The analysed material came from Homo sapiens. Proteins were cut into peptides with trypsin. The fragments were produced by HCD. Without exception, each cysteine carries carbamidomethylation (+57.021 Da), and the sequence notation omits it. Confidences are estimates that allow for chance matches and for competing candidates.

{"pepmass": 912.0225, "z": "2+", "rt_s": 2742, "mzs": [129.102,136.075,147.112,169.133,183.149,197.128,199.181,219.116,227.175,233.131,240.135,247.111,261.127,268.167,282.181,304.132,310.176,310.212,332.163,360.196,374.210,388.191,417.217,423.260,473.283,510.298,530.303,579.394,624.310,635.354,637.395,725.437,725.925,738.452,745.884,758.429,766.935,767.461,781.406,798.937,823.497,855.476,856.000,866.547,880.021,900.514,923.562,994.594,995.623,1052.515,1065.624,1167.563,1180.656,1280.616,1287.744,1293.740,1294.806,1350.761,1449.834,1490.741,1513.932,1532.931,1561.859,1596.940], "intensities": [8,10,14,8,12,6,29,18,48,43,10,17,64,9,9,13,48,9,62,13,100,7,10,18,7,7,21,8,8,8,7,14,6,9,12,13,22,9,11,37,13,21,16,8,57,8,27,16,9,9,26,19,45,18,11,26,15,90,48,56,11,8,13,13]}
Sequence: ILM[Oxidation]VGLDAAGKTTILYK [near certain, 99%]
Molecular formula: C83H143N19O24S
Monoisotopic mass: 1822.0274 Da
Precursor error: +1.7 ppm
Explained intensity: 67%
Cleavages seen: 13 of 16
Annotated peaks:
129.102	y(1)-H2O
136.075	immonium Y
147.112	y(1)
199.181	a(2)
219.116	M[Oxidation]V-CO internal
227.175	b(2)
233.131	LM[Oxidation]-CO internal
247.111	M[Oxidation]V internal
261.127	LM[Oxidation] internal
304.132	M[Oxidation]VG internal
310.176	y(2)
310.212	b(3)-CH4SO
360.196	LM[Oxidation]V internal
374.210	b(3)
417.217	LM[Oxidation]VG internal
423.260	y(3)
473.283	b(4)
530.303	b(5)
635.354	b(13)-H2O^2
637.395	y(5)
766.935	y(15)-CH4SO^2
798.937	y(15)^2
855.476	y(16)^2
880.021	precursor-CH4SO^2
923.562	y(8)
994.594	y(9)
1065.624	y(10)
1180.656	y(11)
1293.740	y(12)
1350.761	y(13)
1449.834	y(14)